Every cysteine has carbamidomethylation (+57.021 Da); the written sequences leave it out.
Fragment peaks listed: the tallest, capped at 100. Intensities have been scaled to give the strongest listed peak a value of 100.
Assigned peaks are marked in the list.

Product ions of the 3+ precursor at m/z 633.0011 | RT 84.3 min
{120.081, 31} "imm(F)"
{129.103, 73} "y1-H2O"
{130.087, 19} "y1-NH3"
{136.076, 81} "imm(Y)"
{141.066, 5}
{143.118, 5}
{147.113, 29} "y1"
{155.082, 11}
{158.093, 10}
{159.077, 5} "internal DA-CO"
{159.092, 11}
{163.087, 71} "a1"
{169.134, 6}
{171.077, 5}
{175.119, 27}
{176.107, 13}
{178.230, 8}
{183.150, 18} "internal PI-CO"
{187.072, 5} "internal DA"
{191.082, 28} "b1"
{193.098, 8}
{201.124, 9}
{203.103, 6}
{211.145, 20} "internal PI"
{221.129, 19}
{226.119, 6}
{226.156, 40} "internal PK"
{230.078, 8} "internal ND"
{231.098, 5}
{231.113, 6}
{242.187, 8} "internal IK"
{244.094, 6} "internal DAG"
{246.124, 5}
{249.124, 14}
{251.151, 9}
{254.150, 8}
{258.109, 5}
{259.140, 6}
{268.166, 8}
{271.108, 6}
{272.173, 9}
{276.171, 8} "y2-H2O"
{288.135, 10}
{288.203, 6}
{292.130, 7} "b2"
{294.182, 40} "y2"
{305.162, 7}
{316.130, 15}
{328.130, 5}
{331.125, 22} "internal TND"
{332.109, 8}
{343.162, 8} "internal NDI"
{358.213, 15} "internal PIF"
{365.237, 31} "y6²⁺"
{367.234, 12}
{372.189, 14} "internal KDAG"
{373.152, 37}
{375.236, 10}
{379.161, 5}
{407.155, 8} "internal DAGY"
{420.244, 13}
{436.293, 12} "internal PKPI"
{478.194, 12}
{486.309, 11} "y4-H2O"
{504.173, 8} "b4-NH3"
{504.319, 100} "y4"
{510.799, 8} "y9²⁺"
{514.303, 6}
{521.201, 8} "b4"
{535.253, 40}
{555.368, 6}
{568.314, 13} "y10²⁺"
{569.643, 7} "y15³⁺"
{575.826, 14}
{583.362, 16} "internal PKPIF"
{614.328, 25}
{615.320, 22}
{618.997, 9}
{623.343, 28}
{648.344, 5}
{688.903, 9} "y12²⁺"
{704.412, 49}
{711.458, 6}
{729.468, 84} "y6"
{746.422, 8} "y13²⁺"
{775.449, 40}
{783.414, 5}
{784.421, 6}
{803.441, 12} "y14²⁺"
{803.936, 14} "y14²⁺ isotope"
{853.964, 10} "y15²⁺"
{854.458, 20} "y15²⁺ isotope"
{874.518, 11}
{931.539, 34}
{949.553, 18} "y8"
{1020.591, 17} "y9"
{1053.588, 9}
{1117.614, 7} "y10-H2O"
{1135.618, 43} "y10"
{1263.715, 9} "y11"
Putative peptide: (carb)-FTNDIKDAGYPKPIFK
Posterior probability: 85%
Other candidates: other (prob. 15%)
PTMs: carbamylation on the N-terminus; Monoisotopic mass: 1895.9781 Da; Precursor error: +1.7 ppm; Backbone bonds with an ion: 12 of 15; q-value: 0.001; Protein match: Proteoglycan 4 (PRG4, Q92954); Protein positions: 1219-1234; Neutral mass: 1895.981 Da; Order not shown by the fragments: G9-Y10, P11-K12, P13-I14

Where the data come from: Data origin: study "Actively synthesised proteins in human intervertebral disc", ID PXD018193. Species sampled: Homo sapiens. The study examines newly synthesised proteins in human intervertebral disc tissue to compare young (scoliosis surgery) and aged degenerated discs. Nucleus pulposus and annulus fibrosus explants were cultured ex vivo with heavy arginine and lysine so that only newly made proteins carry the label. Sample conditions: material: nucleus pulposus; treatment: ex vivo explant culture with heavy arginine and lysine in hypoxia (1% oxygen); time: 7 days; medium: arginine- and lysine-free alpha-MEM with 10% dialysed FBS, Arg6 and Lys4. Protease used: trypsin. Measured on Orbitrap Fusion Lumos (HCD).